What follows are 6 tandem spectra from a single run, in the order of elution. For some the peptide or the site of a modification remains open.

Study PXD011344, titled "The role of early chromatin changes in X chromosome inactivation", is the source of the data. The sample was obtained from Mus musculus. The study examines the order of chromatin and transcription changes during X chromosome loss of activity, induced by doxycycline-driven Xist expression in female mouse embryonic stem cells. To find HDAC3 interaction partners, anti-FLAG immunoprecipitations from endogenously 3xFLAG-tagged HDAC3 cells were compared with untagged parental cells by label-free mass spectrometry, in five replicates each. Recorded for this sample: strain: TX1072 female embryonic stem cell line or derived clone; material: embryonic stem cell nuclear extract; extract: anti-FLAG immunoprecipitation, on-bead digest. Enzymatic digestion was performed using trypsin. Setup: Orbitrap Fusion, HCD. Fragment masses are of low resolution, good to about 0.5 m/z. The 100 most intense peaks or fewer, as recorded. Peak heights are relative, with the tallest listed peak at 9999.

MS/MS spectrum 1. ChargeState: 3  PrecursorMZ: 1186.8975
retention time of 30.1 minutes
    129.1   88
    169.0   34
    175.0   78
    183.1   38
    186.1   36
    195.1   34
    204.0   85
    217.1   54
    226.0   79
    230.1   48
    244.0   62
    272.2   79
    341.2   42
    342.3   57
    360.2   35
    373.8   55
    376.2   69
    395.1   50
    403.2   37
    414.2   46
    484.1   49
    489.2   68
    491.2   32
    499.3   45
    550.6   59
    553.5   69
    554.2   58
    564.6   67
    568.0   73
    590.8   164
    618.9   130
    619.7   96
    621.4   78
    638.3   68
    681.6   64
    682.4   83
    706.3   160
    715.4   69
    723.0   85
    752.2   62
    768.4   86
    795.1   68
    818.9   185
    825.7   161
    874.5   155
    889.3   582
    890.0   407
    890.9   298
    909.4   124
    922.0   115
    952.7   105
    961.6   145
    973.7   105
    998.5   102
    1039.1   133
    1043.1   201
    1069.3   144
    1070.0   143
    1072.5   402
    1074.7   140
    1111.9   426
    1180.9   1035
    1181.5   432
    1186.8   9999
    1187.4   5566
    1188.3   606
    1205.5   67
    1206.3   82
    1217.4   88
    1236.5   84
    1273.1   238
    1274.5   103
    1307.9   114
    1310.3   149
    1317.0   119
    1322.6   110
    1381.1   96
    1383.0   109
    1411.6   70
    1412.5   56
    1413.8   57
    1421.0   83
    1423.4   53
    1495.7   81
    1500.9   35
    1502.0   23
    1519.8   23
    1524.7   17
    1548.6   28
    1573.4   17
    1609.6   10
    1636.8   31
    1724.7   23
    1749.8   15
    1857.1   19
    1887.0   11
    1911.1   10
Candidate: none found

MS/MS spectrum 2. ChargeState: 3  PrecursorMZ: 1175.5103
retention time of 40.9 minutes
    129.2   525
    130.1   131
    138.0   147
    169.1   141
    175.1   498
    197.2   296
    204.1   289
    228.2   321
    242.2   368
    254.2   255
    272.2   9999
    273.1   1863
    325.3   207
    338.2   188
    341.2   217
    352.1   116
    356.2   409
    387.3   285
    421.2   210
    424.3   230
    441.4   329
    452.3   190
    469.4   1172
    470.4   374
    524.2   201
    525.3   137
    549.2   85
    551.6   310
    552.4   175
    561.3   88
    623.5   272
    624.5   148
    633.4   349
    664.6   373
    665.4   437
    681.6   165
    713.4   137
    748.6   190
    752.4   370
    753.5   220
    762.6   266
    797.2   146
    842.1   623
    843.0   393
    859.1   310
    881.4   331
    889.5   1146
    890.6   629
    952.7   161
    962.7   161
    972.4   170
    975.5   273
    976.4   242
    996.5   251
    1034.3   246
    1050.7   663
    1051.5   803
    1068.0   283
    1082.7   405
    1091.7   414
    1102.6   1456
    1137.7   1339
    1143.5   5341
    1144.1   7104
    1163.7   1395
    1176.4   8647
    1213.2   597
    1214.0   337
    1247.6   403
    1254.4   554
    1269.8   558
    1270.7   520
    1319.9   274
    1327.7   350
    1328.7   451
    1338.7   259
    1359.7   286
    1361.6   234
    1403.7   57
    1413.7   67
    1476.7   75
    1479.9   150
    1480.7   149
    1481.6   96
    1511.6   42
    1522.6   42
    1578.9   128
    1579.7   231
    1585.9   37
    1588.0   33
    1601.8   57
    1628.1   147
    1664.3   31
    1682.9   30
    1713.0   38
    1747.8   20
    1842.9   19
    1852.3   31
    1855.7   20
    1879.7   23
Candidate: KVQIPVSHPDPEPVS(+79.97)DNEDDSYDEEVHDPR
Confidence: 90%
Share of listed intensity explained: 31%
Identified fragments: 175.1 is y1, 272.2 is y2, 387.3 is y3, 524.2 is y4, 623.5 is y5, 881.4 is y7, 996.5 is y8, 1361.6 is y11, 228.2 is b2, 356.2 is b3, 469.4 is b4, 665.4 is b6, 889.5 is b8, 1327.7 is b12, 762.6 is b14++, 1082.7 is b19++, 254.2 is y2-H2O, 1163.7 is y20-H3PO4++ or y19++, 470.4 is b4 isotope, 624.5 is y5 isotope, 890.6 is b8 isotope

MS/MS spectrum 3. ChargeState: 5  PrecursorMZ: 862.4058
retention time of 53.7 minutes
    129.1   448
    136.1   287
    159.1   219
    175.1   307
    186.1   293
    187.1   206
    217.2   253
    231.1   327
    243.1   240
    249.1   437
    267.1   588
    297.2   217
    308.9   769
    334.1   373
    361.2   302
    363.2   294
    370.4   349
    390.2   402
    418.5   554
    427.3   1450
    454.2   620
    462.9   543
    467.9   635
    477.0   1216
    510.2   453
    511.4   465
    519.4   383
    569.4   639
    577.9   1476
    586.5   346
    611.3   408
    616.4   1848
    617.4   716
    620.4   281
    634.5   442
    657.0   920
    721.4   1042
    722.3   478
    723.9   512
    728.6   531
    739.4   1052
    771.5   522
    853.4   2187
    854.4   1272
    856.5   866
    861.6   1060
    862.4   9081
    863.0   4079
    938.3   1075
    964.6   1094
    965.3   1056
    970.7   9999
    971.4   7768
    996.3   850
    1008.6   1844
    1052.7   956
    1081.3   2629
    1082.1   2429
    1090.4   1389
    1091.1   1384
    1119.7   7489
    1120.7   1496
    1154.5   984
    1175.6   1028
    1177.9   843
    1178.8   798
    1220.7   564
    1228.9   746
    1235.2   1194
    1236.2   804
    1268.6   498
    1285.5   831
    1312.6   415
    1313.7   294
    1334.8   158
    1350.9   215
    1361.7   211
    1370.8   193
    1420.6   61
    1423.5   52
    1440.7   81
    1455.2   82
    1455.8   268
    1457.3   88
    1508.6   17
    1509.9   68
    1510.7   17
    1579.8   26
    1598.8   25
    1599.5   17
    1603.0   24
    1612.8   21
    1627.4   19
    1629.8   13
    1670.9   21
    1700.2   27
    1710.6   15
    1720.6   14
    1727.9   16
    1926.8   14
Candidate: EHGGETQNVSDMIPLDKTHSYSPLETQHGAGVFQPESAGR via the M+1 peak
Confidence: 65%
Other possibilities: EHGGETQNVSDMIPLDKTHSYSPLETQ(+0.98)HGAGVFQPESAGR 15%; none of these 20%
Identified fragments (top candidate): 175.1 is y1, 390.2 is y4, 519.4 is y5, 616.4 is y6, 308.9 is y6++, 1175.6 is y12, 1312.6 is y13, 657.0 is y13++, 771.5 is y15++, 1177.9 is y22++, 1228.9 is y23++, 938.3 is y26+++, 970.7 is y27+++, 1008.6 is y28+++, 1090.4 is y30+++, 1119.7 is y31+++, 267.1 is b2, 510.2 is b5, 611.3 is b6, 739.4 is b7, 370.4 is b7++, 853.4 is b8, 427.3 is b8++, 477.0 is b9++, 1154.5 is b11, 577.9 is b11++, 1285.5 is b12, 964.6 is y27-H2O+++, 249.1 is b2-H2O, 363.2 is b4-H2O, 1268.6 is b12-NH3, 136.1 is imm Y, 617.4 is y6 isotope, 854.4 is b8 isotope, 1313.7 is y13 isotope

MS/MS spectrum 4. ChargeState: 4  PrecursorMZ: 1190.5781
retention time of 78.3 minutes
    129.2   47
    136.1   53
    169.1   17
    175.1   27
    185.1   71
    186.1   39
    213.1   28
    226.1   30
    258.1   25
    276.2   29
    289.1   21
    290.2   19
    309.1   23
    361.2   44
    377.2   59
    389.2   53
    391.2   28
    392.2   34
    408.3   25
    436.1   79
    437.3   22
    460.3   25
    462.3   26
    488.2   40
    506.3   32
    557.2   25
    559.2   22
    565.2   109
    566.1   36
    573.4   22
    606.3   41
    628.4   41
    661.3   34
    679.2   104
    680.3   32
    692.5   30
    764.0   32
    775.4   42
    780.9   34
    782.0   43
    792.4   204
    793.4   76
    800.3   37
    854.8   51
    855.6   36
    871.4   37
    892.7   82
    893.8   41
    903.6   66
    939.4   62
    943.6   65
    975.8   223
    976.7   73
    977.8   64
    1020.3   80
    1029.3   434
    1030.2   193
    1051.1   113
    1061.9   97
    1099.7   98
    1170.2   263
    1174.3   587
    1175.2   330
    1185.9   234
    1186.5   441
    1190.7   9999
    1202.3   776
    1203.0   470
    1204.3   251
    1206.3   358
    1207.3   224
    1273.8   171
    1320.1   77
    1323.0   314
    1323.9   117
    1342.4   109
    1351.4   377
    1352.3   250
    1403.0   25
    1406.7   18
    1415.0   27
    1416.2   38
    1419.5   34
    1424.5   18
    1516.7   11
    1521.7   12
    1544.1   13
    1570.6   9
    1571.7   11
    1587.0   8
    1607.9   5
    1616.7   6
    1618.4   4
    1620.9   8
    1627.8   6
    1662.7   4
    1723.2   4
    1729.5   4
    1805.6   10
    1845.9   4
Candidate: unidentified

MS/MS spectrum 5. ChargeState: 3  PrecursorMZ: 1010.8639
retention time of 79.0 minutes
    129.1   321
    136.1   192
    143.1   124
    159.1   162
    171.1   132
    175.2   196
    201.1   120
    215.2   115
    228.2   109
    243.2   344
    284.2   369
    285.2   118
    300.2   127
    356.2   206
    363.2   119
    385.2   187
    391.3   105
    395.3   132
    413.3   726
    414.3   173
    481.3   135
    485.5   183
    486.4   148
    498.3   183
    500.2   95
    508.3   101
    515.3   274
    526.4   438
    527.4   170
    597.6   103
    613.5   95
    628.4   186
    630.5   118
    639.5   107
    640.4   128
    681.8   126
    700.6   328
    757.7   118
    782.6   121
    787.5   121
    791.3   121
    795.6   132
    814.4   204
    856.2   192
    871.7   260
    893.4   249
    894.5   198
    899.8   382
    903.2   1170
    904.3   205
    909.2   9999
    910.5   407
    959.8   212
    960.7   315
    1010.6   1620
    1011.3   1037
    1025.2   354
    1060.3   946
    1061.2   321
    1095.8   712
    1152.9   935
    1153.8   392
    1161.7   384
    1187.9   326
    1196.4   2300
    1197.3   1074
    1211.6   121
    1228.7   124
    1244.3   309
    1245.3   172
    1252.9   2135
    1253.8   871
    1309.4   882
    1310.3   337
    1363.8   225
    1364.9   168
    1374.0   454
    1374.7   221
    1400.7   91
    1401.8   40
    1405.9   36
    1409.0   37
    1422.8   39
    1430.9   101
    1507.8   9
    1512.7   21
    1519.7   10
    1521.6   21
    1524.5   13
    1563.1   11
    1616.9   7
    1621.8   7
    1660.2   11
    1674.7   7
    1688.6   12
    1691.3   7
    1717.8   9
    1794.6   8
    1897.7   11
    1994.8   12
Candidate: GLIEIISNAAEYEN(+0.98)IPIRHHEDNLLR
Confidence: 35%
Other possibilities: GLIEIISNAAEYENIPIRHHEDNLLR via the M+1 peak 25%; GLIEIISNAAEYENIPIR(+0.98)HHEDNLLR 10%; GLIEIISN(+0.98)AAEYENIPIRHHEDNLLR 5%; none of these 25%
Identified fragments (top candidate): 515.3 is y4, 700.6 is y11++, 814.4 is y13++, 960.7 is y15++, 1025.2 is y16++, 1152.9 is y19++, 1196.4 is y20++, 1252.9 is y21++, 1309.4 is y22++, 1374.0 is y23++, 284.2 is b3, 413.3 is b4, 526.4 is b5, 1244.3 is y21-H2O++, 909.2 is b24-H2O+++, 414.3 is b4 isotope, 527.4 is b5 isotope

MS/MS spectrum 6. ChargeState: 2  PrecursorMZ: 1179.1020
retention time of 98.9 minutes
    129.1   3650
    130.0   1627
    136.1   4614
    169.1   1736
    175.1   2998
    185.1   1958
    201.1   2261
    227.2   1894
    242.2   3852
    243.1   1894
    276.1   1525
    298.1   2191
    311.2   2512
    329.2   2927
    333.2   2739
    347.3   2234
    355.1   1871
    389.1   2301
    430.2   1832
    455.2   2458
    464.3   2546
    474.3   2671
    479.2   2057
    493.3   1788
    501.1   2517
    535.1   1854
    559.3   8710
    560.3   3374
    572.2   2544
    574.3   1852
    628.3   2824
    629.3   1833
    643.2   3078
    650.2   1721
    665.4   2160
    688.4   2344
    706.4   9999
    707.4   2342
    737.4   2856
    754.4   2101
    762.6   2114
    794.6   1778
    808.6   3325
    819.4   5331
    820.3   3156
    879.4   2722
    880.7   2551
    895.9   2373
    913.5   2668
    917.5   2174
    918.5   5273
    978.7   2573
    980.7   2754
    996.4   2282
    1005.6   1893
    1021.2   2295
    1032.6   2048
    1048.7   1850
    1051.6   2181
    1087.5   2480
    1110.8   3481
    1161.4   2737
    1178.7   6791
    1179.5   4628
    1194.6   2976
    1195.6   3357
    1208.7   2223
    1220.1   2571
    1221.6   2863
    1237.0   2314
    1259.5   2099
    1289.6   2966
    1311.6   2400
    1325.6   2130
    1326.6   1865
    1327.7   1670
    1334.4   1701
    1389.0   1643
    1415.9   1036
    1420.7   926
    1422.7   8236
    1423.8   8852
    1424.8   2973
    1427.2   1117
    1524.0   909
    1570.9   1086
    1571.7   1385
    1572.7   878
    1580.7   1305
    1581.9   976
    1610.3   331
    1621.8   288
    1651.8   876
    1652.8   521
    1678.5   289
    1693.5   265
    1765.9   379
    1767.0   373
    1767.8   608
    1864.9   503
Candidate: LQSYVNAGTPMYLVIFPEGTR via the M+1 peak
Confidence: 85%
Other possibilities: none of these 15%
Share of listed intensity explained: 40%
Identified fragments: 175.1 is y1, 276.1 is y2, 333.2 is y3, 559.3 is y5, 706.4 is y6, 819.4 is y7, 918.5 is y8, 1194.6 is y10, 1422.7 is y12, 762.6 is y13++, 1580.7 is y14, 1651.8 is y15, 1765.9 is y16, 1864.9 is y17, 242.2 is b2, 329.2 is b3, 311.2 is b3-H2O, 574.3 is b5-NH3, 917.5 is b9-NH3, 1420.7 is b13-H2O, 464.3 is a4, 688.4 is b6-NH3 or y6-H2O, 1325.6 is b12 or y11, 136.1 is imm Y, 560.3 is y5 isotope, 707.4 is y6 isotope, 820.3 is y7 isotope, 1423.8 is y12 isotope, 1581.9 is y14 isotope, 1652.8 is y15 isotope, 1767.0 is y16 isotope